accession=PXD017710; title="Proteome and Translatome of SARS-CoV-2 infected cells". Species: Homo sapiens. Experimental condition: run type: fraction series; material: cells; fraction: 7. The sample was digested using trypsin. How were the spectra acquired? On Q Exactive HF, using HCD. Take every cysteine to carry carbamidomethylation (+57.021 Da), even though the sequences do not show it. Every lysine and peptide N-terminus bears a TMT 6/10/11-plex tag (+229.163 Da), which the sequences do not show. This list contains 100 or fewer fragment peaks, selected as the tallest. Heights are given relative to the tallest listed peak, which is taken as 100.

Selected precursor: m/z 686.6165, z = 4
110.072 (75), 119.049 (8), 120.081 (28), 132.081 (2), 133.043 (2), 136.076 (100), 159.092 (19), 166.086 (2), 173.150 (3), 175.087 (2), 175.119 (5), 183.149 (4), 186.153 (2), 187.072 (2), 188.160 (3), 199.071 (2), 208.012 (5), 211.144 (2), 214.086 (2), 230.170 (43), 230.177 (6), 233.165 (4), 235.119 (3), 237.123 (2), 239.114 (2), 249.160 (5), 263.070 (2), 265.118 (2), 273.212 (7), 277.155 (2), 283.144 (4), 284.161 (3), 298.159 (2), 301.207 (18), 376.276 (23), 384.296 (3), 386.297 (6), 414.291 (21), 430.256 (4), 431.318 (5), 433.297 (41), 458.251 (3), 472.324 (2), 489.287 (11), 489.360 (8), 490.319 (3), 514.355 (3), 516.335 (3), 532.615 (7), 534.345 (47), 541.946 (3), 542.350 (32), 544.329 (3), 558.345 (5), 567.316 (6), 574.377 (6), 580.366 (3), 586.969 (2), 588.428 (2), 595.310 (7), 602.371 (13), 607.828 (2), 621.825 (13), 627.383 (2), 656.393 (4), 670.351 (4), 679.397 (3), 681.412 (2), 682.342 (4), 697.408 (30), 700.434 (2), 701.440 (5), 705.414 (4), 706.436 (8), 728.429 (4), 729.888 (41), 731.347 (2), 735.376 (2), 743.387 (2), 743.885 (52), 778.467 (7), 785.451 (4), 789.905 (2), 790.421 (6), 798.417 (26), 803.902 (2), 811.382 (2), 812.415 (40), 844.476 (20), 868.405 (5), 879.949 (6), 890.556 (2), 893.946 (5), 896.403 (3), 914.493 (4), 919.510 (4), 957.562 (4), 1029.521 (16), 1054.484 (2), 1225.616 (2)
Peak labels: 376.28 y1, 433.30 y2, 534.35 y3, 697.41 y4, 844.48 y5, 957.56 y6, 301.21 b1, 414.29 b2, 542.35 b3, 728.43 b4, 785.45 b5, 914.49 b6, 1029.52 b7, 621.83 b9++, 670.35 b10++, 743.89 b11++, 812.42 b12++, 541.95 b12+++, 893.95 b13++, 516.34 y3-H2O, 679.40 y4-H2O, 1225.62 b9-NH3, 735.38 b11-NH3++, 803.90 b12-NH3++, 273.21 a1, 386.30 a2, 514.36 a3, 700.43 a4, 187.07 int. GE, 237.12 int. YT-CO, 249.16 int. YL-CO, 265.12 int. YT, 277.16 int. YL, 458.25 int. GRPF, 110.07 Imm-H, 120.08 Imm-F, 136.08 Imm-Y, 159.09 Imm-W, 230.17 cleaved tag
ID: AIQWGEDGRPFHYLFYTGK
Confidence: very strong
Modified residues: only the fixed ones; Formula: C125[13C]8H189N29[15N]2O32; Mass error: +1.6 ppm; Explained intensity: 70%; Bond coverage: 17 of 18; Source protein: Small ribosomal subunit protein uS9m (MRPS9, P82933)